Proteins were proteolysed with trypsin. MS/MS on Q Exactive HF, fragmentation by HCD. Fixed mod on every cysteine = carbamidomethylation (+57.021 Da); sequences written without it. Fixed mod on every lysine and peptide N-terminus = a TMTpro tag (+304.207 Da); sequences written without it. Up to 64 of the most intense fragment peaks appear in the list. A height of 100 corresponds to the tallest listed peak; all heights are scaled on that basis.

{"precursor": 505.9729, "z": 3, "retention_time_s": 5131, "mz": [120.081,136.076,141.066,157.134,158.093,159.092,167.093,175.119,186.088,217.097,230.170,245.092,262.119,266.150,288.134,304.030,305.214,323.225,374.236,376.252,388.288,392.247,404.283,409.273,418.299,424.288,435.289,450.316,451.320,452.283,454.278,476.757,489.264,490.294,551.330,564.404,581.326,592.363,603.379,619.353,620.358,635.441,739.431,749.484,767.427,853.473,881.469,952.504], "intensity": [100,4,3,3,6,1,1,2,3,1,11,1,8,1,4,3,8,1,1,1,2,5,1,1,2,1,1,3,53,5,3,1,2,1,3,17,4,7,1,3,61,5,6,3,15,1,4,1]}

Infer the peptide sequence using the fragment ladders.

Precursor: m/z 505.9729; charge: 3+; neutral mass: 1514.897 Da.

The y series goes from the C-terminus, and its starting value is water plus a proton (19.018):
y1 451.320: +432.302 = K(+304.21)
y2 564.404: +113.084 = L/I
y3 635.441: +71.037 = A
y4 749.484: +114.043 = N
Last y ion to MH+: 766.42 = unidentified residues

The b-ion series, read from the N-terminus, with a start of 1.007 (one proton):
b1 392.247: +391.240 = S with the terminal +304.21
b3 620.358: +228.111 = possibly D + L/I, or E + V, or M + P
b4 767.427: +147.069 = F
b5 881.469: +114.042 = N
b6 952.504: +71.035 = A
Last b ion to whole peptide (MH+, less water): 545.39 = possibly K(+304.21) + L/I

Combined: S{228.111}FNALK. These steps give only the mass of each gap. Each L may be isoleucine.

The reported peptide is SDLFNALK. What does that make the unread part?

Gap 228.111 -> DL (228.111)
The whole peptide comes to 1514.895 Da, against 1514.897 measured.

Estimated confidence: 99%
Fragment assignments: {"120.081": "imm. F", "620.358": "b3", "451.320": "y1", "564.404": "y2", "767.427": "b4", "305.214": "intact tag", "262.119": "FN internal", "592.363": "a3", "158.093": "NA-28 internal", "739.431": "a4", "635.441": "y3", "392.247": "b1", "881.469": "b5", "186.088": "NA internal", "749.484": "y4", "489.264": "b2-18", "853.473": "a5", "952.504": "b6"}